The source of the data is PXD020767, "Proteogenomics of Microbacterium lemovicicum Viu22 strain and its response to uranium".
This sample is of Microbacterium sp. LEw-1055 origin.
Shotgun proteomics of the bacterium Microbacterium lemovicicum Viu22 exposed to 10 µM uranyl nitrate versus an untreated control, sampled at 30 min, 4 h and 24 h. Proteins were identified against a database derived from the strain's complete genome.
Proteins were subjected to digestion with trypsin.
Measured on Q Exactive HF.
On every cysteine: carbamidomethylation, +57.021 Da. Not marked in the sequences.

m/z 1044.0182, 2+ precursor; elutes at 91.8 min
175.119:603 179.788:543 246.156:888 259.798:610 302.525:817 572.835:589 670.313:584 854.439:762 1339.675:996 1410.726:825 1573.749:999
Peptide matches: {"VGEDLYAGTDVILATGSYSR": "high, 90%"}
Modified residues: none; Monoisotopic mass: 2086.0219 Da; Explained intensity: 46%; Bonds covered: 5 of 19; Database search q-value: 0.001; Residues whose order the peaks leave open: V1-Y6, G8-I12, L13-A14, T15-S19
Fragment assignments:
y13 1339.675
y14 1410.726
y8 854.439
y1 175.119
y6 670.313